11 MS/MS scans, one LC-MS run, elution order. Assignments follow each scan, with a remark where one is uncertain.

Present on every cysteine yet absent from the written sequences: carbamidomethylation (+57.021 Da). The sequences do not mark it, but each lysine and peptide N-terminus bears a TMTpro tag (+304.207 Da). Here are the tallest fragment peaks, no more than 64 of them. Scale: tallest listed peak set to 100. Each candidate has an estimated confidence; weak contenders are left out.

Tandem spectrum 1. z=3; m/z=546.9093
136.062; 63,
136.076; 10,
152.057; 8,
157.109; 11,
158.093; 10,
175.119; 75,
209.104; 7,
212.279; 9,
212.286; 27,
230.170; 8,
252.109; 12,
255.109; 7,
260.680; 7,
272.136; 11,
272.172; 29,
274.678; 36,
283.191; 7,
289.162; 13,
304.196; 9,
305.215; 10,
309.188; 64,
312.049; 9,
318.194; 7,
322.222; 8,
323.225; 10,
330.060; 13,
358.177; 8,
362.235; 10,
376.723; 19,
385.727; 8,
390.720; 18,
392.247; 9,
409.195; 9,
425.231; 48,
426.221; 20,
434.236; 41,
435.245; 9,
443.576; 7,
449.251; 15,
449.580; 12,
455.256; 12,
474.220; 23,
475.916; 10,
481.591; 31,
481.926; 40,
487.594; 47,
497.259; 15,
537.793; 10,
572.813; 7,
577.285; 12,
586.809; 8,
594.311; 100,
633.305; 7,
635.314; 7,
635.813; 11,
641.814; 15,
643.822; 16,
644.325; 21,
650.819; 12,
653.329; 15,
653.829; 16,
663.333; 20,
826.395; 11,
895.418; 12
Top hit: SRS(ph)YS(ph)PAHNR
Certainty: confident
Elemental formula: C56[13C]7H102N20[15N]2O25P2
Labelled peaks:
ion	m/z
y5+	594.311
y1+	175.119
b3-H3PO4++	309.188
b2++	274.678
b5-H3PO4++	474.220
y3+	426.221
y6-H3PO4+	663.333
b4-H3PO4++	390.720
y4+	497.259
y2+	289.162
y5-NH3+	577.285
y2-NH3+	272.136
y7-H3PO4+	826.395
y1-H2O+	157.109
y1-NH3+	158.093
imm(Y)	136.076
intact tag	305.215
y3-NH3+	409.195
b1+	392.247
b3++	358.177

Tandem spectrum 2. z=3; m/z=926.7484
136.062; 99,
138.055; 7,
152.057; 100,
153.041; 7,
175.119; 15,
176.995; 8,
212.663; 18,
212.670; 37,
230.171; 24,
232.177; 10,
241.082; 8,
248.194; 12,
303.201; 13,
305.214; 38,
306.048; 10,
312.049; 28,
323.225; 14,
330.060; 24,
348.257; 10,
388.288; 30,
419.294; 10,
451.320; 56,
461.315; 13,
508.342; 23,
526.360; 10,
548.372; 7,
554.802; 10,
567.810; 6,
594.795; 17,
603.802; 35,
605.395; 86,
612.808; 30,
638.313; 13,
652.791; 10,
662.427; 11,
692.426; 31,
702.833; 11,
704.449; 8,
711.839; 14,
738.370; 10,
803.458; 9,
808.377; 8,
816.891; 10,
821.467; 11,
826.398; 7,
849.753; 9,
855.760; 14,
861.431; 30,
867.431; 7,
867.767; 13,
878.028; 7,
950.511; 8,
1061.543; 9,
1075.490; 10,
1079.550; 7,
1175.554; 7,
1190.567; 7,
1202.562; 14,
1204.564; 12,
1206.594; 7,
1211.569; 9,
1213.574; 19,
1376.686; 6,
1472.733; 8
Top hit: RSRS(ph)TCGDS(ph)EVEEESPGK
Certainty: tentative
Lower-ranked matches: RSRST(ph)CGDS(ph)EVEEESPGK - doubtful; RS(ph)RSTCGDS(ph)EVEEESPGK - doubtful
These differ only in where the modification sits.
Labelled peaks under the best match:
ion	m/z
y3+	605.395
y1+	451.320
intact tag	305.214
b8-H3PO4++	603.802
y4+	692.426
y2+	508.342
b1+	461.315
y3++	303.201
y5+	821.467
b8++	652.791
y7-H2O+	1061.543
y5-H2O+	803.458
y6+	950.511
b3+	704.449
b8-H3PO4+	1206.594
y7+	1079.550
y10-H3PO4+	1376.686

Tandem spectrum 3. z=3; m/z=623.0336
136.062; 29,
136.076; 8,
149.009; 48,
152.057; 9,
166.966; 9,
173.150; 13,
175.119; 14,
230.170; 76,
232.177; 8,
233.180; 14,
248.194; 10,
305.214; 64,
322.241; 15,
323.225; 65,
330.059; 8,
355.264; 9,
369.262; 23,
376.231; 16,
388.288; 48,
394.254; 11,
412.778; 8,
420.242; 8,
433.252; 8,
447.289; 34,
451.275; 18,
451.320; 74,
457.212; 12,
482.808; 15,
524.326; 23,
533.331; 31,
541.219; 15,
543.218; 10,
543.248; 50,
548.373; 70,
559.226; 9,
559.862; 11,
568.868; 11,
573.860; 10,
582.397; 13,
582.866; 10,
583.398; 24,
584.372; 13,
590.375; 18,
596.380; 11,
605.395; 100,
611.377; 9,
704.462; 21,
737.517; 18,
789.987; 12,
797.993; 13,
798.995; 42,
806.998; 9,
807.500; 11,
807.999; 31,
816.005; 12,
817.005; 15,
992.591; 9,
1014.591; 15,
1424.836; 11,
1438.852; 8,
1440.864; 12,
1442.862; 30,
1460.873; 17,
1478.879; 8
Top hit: KSS(ph)ATVGPK
Certainty: fairly confident
Elemental formula: C61[13C]21H143N14[15N]6O25P
Labelled peaks:
ion	m/z
y3+	605.395
y1+	451.320
y2+	548.373
intact tag	305.214
b3-H3PO4++	447.289
b5-H3PO4++	533.331
b1++	369.262
y4+	704.462
b1+	737.517
precursor-H3PO4+++	590.375
b4-H3PO4++	482.808
y5-H2O++	394.254
b6-H3PO4++	582.866
b7-H3PO4++	611.377
b2++	412.778

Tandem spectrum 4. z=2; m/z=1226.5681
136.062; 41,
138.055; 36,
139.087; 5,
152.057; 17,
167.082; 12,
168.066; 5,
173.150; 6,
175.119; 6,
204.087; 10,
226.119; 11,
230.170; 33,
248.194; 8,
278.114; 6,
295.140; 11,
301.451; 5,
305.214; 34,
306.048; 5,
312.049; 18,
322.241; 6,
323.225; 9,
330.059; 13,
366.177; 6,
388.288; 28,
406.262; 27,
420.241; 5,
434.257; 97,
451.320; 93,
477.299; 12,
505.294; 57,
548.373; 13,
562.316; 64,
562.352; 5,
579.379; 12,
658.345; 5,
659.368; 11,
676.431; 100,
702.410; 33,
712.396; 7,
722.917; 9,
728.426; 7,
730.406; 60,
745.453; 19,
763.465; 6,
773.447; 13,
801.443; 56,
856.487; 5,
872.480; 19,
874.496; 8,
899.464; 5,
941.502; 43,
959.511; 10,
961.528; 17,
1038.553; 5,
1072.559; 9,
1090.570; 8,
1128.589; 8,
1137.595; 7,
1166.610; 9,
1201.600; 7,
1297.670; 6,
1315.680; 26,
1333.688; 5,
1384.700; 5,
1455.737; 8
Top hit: EAGPAAAS(ph)PQESES(ph)PQK
Certainty: leaning
Lower-ranked matches: EAGPAAAS(ph)PQES(ph)ESPQK - doubtful
These differ only in where the modification sits.
Labelled peaks under the best match:
ion	m/z
y3+	676.431
b1+	434.257
y1+	451.320
b3+	562.316
b5+	730.406
b2+	505.294
b6+	801.443
b8-H3PO4+	941.502
intact tag	305.214
a5+	702.410
a1+	406.262
y9-H3PO4+	1315.680
b7+	872.480
y4-H3PO4+	745.453
y6-H3PO4+	961.528
a6+	773.447
y2+	579.379
a2+	477.299
int PQ	226.119
b4+	659.368
b10-H3PO4+	1166.610
y5-H3PO4+	874.496
y7-H3PO4+	1090.570
b5-H2O+	712.396
b9-H3PO4+	1038.553
y2-NH3+	562.352
y9-H3PO4++	658.345

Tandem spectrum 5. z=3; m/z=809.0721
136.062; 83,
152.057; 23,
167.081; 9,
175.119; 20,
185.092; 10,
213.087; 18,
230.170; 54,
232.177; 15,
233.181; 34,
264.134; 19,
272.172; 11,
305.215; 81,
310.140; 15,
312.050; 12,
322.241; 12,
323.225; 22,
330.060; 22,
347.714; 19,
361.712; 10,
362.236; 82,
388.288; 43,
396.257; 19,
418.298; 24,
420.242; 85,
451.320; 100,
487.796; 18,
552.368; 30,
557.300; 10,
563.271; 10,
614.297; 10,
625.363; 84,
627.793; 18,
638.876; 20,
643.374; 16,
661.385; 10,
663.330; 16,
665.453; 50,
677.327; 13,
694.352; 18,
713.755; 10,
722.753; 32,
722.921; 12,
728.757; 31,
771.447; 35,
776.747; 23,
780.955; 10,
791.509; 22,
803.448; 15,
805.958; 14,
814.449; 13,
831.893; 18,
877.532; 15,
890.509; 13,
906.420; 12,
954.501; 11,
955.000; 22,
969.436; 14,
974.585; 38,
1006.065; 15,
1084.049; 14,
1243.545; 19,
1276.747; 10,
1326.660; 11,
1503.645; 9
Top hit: DHS(ph)NNDREVPPDITK
Certainty: confident
Elemental formula: C87[13C]14H164N25[15N]4O37P
Labelled peaks:
ion	m/z
y1+	451.320
b1+	420.242
intact tag	305.215
y3+	665.453
y6+	974.585
y2+	552.368
y14-H3PO4++ isotope	955.000
y6++	487.796
b12-H3PO4++	831.893
b8-H3PO4++	627.793
int PPD	310.140
y5+	877.532
b6-H3PO4+	969.436
b9-H3PO4++	677.327
y14-H3PO4++	954.501
b2+	557.300
b7-H3PO4++	563.271

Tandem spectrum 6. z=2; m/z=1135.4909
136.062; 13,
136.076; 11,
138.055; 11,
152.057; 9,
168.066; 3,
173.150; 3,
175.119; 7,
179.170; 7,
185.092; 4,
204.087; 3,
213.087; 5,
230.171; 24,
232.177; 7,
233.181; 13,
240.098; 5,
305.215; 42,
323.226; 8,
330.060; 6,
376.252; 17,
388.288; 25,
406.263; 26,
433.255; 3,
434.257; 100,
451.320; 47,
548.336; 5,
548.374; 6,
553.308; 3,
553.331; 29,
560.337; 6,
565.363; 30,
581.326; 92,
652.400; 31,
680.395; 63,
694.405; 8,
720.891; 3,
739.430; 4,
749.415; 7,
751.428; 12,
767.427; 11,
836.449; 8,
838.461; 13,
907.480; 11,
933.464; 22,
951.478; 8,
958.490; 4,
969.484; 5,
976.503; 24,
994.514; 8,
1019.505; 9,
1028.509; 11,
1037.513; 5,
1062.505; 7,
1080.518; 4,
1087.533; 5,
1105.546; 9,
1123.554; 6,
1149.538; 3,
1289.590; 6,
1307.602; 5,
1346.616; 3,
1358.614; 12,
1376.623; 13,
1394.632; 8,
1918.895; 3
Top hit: EFVSS(ph)DESS(ph)SGENK
Certainty: leaning
Lower-ranked matches: EFVSS(ph)DES(ph)SSGENK - doubtful
These differ only in where the modification sits.
Labelled peaks under the best match:
ion	m/z
b1+	434.257
b2+	581.326
b3+	680.395
y1+	451.320
intact tag	305.215
a3+	652.400
y2+	565.363
a2+	553.331
a1+	406.263
y5+	838.461
y4+	751.428
y6-H3PO4+	907.480
b4+	767.427
y7-H3PO4+	994.514
b6-H3PO4+	951.478
b5-H3PO4+	836.449
y3+	694.405
b4-H2O+	749.415
y8-H3PO4+	1123.554
y2-NH3+	548.336
a4+	739.430
b7-H3PO4+	1080.518

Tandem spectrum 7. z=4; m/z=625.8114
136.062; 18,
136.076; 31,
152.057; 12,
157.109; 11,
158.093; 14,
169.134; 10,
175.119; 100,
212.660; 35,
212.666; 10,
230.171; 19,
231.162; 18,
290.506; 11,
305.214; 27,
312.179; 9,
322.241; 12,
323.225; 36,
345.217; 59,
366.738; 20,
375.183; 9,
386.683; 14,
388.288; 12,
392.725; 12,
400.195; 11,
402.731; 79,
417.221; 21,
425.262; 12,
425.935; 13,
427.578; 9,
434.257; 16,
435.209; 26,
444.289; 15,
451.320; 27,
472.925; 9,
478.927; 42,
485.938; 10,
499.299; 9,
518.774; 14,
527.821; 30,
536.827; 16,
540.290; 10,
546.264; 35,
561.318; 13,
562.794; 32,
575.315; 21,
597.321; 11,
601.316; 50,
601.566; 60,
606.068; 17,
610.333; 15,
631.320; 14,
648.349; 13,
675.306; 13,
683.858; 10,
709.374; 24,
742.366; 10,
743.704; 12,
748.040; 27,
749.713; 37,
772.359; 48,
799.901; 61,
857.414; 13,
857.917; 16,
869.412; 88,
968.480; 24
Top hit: RLDDYS(ph)LERVPPEENQR
Certainty: confident
Elemental formula: C97[13C]7H168N29[15N]2O38P
Labelled peaks:
ion	m/z
y1+	175.119
y7+	869.412
b4++	402.731
y13-H3PO4++	799.901
precursor-H3PO4++++ isotope	601.566
b3++	345.217
precursor-H3PO4++++	601.316
y6+	772.359
y4+	546.264
y9++	562.794
imm(Y)	136.076
intact tag	305.214
y7++	435.209
y8+	968.480
y3+	417.221
b7-H3PO4++	575.315
b1++	231.162
y14-H3PO4++ isotope	857.917
y1-NH3+	158.093
y6++	386.683
b6-H3PO4++	518.774
y5+	675.306
y14-H3PO4++	857.414
y1-H2O+	157.109
y3-NH3+	400.195
y11++	683.858

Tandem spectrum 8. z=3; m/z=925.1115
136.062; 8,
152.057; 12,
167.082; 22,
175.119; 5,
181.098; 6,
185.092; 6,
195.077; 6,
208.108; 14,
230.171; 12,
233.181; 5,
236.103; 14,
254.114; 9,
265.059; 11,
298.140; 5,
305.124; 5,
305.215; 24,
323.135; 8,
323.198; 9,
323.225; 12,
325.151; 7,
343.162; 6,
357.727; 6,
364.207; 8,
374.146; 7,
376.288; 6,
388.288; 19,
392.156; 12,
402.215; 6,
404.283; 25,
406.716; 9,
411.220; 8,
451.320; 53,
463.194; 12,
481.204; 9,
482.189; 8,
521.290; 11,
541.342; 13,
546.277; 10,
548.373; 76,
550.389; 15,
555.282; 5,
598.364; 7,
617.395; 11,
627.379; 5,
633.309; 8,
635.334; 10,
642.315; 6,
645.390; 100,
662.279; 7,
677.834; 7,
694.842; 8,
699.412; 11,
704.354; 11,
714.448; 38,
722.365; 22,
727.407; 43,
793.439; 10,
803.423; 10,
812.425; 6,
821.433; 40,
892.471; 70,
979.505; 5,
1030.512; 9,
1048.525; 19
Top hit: TDNSVASS(ph)PSSAISTATPS(ph)PK
Certainty: tentative
Lower-ranked matches: TDNSVASSPSSAISTAT(ph)PS(ph)PK - doubtful; TDNSVASSPSSAIS(ph)TATPS(ph)PK - doubtful; TDNSVASSPSSAIST(ph)ATPS(ph)PK - doubtful
These differ only in where the modification sits.
Labelled peaks under the best match:
ion	m/z
y2+	548.373
b6+	892.471
y1+	451.320
b5+	821.433
y4-H3PO4+	714.448
intact tag	305.215
int PS-H2O	167.082
b4+	722.365
b8-H3PO4+	1048.525
int S(ph)P	265.059
b4-H2O+	704.354
y3-H3PO4+	617.395
b2+	521.290
a5+	793.439
b3+	635.334
b5-H2O+	803.423
y4++	406.716
int PSSA	343.162
y4+	812.425
y4-H3PO4++	357.727
int PS	185.092
b7+	979.505

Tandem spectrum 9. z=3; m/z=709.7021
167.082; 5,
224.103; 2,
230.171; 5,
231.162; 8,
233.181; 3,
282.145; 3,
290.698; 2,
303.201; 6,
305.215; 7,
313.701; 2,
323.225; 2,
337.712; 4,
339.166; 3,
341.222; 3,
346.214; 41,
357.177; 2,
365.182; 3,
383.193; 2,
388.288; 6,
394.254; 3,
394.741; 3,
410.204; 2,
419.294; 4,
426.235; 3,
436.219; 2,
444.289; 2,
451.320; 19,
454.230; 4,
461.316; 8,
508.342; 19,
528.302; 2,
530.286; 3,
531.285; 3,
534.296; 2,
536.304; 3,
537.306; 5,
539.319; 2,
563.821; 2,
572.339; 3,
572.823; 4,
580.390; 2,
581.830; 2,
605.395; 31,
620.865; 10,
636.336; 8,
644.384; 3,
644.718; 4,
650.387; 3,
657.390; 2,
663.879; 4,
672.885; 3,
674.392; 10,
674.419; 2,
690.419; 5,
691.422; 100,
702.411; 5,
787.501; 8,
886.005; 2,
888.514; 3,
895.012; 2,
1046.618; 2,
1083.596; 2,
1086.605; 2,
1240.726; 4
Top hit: RFT(ph)PPSTALS(ph)PGK
Certainty: confident
Elemental formula: C77[13C]14H151N19[15N]4O30P2
Labelled peaks:
ion	m/z
b3-H3PO4+	691.422
b3-H3PO4++	346.214
y3+	605.395
y2+	508.342
y1+	451.320
y10-H3PO4++	620.865
b1++	231.162
b1+	461.316
y5-H3PO4+	787.501
intact tag	305.215
y3++	303.201
b7-H3PO4++	537.306
y4-H3PO4++	337.712
y10-H3PO4+	1240.726
b8-H3PO4++	572.823
int PPSTA	454.230
y5-H3PO4++	394.254
int PPS	282.145
b4-H3PO4++	394.741
y9-H3PO4++	572.339
a2+	580.390
y4-H3PO4+	674.419
int PSTA	357.177
int PPST	383.193
y8-H3PO4+	1046.618

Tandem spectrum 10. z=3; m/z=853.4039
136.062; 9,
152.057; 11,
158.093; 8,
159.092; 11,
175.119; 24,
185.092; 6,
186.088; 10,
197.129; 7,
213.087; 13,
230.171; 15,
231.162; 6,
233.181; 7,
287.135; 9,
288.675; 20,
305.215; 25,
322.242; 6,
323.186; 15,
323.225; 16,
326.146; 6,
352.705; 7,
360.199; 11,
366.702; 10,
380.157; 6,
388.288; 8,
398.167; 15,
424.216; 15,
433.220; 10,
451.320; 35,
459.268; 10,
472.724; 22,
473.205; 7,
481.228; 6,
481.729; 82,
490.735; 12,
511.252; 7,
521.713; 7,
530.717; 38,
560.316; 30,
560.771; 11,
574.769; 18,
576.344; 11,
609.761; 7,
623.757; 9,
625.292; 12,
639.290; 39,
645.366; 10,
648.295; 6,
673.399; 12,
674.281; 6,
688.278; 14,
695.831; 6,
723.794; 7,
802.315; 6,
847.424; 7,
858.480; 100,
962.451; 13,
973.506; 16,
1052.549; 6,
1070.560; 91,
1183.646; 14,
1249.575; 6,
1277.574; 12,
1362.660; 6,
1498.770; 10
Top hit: RDS(ph)SDDWEIPDGQITVGQR
Certainty: fairly confident
Elemental formula: C98[13C]7H166N29[15N]2O41P
Labelled peaks:
ion	m/z
y8+	858.480
y10+	1070.560
b6-H3PO4++	481.729
b8-H3PO4++	639.290
b6++	530.717
y5+	560.316
intact tag	305.215
y1+	175.119
b2++	288.675
b7-H3PO4++	574.769
y9+	973.506
b3-H3PO4++	323.186
b5-H3PO4++	424.216
int PDGQ	398.167
y11+	1183.646
b8++	688.278
int PD	213.087
b6-H3PO4+	962.451
b8-H3PO4+	1277.574
y6+	673.399
b2+	576.344
imm(W)	159.092
y3+	360.199
int GQ	186.088
b4-H3PO4++	366.702
y4+	459.268
b3-H3PO4+	645.366
y13+	1498.770
b7++	623.757
y1-NH3+	158.093
b6-H2O++	521.713
b5-H3PO4+	847.424
int PDGQI	511.252
b5++	473.205
y10-H2O+	1052.549
b9-H3PO4++	695.831
int PD-CO	185.092
b1++	231.162

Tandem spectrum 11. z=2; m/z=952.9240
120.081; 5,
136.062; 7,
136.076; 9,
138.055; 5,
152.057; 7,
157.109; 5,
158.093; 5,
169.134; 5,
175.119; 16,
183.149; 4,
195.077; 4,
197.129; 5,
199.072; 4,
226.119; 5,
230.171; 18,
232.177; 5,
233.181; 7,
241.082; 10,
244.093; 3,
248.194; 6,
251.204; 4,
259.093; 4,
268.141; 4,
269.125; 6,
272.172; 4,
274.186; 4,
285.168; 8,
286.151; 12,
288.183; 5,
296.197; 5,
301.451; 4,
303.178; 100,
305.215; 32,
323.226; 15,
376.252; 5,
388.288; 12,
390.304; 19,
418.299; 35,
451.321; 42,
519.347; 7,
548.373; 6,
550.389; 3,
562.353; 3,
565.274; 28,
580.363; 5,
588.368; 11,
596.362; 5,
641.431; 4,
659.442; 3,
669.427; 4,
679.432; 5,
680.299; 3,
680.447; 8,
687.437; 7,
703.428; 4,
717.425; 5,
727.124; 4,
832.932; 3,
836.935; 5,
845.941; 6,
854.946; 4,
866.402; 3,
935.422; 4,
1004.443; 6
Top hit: LTS(ph)VSS(ph)SVDFDQR
Certainty: leaning
Lower-ranked matches: LTS(ph)VS(ph)SSVDFDQR - doubtful; LTSVS(ph)S(ph)SVDFDQR - doubtful
These differ only in where the modification sits.
Labelled peaks under the best match:
ion	m/z
y2+	303.178
b1+	418.299
intact tag	305.215
y4+	565.274
a1+	390.304
y1+	175.119
y2-NH3+	286.151
b3-H3PO4+	588.368
y2-H2O+	285.168
b2+	519.347
b4-H3PO4+	687.437
imm(F)	120.081
y1-NH3+	158.093
y1-H2O+	157.109
y8-H3PO4+	935.422
int DQ	244.093
y7+	866.402
y5+	680.299

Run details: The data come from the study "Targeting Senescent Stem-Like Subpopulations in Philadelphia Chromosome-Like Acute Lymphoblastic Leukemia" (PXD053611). Taxon: Mus musculus. Sample details: run type: fraction series; material: leukemia cells from xenograft; health: CRLF2-rearranged Ph-like B-cell acute lymphoblastic leukemia; treatment: ruxolitinib in vivo; extract: TiO2 phosphopeptide enrichment; mixed channels: ruxolitinib 0, 3, 7, 28, 56 days in two xenograft models; fraction: 8. Peptides were generated by digestion with trypsin. Acquisition: HCD on Q Exactive HF.